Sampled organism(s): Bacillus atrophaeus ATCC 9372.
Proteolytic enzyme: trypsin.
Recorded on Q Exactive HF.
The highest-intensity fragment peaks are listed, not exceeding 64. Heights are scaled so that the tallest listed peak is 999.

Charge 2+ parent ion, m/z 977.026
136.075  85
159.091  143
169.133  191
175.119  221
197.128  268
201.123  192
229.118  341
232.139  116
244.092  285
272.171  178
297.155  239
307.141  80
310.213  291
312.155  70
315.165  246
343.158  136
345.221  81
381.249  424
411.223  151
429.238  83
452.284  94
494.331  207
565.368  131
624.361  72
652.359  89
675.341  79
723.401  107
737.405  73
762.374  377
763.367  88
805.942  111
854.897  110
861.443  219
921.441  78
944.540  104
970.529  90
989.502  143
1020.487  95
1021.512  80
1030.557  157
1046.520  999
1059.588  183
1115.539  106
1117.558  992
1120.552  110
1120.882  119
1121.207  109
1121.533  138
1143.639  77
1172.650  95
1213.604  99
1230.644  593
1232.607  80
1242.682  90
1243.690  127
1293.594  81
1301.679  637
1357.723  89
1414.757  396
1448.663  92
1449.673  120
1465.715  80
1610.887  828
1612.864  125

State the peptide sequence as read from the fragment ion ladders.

The precursor ion at m/z 977.026 carries charge 2+, so its neutral mass is 1952.037 Da.

y series, reading in from the C-terminus, initial value water plus a proton (19.018):
y1 175.119: +156.101 = R
y2 232.139: +57.020 = G
y3 345.221: +113.082 = L/I
y ion 675.341: +330.120 = a gap, left open
y ion 762.374: +87.033 = S
y ion 861.443: +99.069 = V
y ion 989.502: +128.059 = Q
y ion 1046.520: +57.018 = G
y ion 1117.558: +71.038 = A
y ion 1230.644: +113.086 = L/I
y ion 1301.679: +71.035 = A
y ion 1414.757: +113.078 = L/I
y ion 1610.887: +196.130 = a mass that would fit P + V
What remains between the final y ion and the whole peptide (MH+)? 342.16 = a gap, left open

Start at 1.007 (a proton) and follow the b series from the N-terminus:
b ion 244.092: +243.085 = a mass that would fit D + Q, or E + N, or G + W
b ion 343.158: +99.066 = V
b ion 652.359: +309.201 = a gap, left open
b ion 723.401: +71.042 = A

From these steps alone: [243.085]V[196.130]LALAGQVS[330.120]LGR. Any L could be I.

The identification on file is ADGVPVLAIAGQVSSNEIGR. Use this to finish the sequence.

ADG accounts for the 243.085 gap (calc. 243.086).
PV accounts for the 196.130 gap (calc. 196.121).
SNE accounts for the 330.120 gap (calc. 330.118).
Calculated mass 1952.033 Da; observed 1952.037 Da.

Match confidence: 99%
Explained peaks:
175.12 → y1
232.14 → y2
345.22 → y3
675.34 → y6
762.37 → y7
861.44 → y8
989.50 → y9
1046.52 → y10
1117.56 → y11
1230.64 → y12
1301.68 → y13
1414.76 → y14
1610.89 → y16
805.94 → y16^2
244.09 → b3
343.16 → b4
652.36 → b7
723.40 → b8
1213.60 → y12-17
315.17 → a4
169.13 → internal VP-28
197.13 → internal VP
310.21 → internal PVL
381.25 → internal PVLA
494.33 → internal PVLAI
565.37 → internal PVLAIA